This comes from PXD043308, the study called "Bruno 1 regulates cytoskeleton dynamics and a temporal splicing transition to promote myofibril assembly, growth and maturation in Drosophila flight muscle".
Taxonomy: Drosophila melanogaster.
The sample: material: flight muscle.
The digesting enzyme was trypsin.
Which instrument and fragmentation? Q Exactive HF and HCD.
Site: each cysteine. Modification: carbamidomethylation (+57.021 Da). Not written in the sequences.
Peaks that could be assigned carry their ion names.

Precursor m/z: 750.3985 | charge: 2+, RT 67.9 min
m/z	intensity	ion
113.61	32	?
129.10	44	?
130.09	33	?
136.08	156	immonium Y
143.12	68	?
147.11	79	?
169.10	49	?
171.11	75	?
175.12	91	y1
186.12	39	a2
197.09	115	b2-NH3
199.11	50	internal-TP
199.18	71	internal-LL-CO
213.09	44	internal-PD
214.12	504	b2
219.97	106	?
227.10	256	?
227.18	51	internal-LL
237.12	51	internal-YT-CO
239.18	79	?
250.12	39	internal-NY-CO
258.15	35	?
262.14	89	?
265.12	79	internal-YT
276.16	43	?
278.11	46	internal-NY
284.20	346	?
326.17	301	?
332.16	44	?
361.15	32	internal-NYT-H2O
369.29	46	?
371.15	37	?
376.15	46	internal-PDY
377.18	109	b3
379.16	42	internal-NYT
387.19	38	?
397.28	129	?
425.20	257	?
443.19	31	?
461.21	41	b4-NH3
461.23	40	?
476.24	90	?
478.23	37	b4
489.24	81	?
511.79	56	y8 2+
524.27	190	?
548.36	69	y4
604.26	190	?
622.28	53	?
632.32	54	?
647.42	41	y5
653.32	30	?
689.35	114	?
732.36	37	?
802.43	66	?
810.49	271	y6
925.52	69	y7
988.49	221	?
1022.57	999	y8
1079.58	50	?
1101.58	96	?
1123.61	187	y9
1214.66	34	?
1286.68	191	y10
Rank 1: VNYTPDYVFLLR
Match confidence: very high, 99%
Other candidates: none
Mods: none
Calculated mass: 1498.7820 Da
Error: +0.3 ppm
Explained intensity: 50%
Cleavages seen: 8 of 11
From protein: Clathrin heavy chain (Chc, P29742)
Precursor neutral mass: 1498.782 Da
Stretches of unproven order: V1-N2, F9-L11
Probably mixed in: GIILIGEIGGVAEEK (2+, m/z 749.43): y1 147.11, b2 171.11, y2 276.16, b3 284.20, b4 397.28, y4 476.24, y6 632.32, y7 689.35, y8 802.43, y10 988.49, y11 1101.58, y12 1214.66